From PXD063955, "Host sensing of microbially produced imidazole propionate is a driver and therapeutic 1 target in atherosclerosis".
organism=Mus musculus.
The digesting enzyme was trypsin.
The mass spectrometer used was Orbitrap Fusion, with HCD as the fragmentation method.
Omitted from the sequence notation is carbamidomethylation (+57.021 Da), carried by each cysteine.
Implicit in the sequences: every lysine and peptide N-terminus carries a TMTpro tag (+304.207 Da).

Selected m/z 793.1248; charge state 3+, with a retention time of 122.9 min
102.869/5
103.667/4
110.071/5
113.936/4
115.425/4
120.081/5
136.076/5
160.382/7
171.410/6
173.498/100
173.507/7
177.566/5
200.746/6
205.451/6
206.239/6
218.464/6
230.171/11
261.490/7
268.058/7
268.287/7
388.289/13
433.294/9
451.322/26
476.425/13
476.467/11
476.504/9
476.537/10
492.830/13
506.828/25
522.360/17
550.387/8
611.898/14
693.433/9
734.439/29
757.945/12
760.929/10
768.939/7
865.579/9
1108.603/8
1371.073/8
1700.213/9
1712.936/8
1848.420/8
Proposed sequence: KQFPLYEEPDAK
Estimated confidence: confident
Competing matches: none close
Calculated monoisotopic mass: 2376.3511 Da
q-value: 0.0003
Taxon: Mus musculus
Residues the ladder does not order: K1-Q2, P4-L5, P9-D10
Ion assignments: 120.081: imm. F, 136.076: imm. Y, 433.294: b2++, 451.322: y1, 506.828: b3++, 522.360: y2, 611.898: b5++, 693.433: b6++, 734.439: y4, 757.945: b7++, 865.579: b2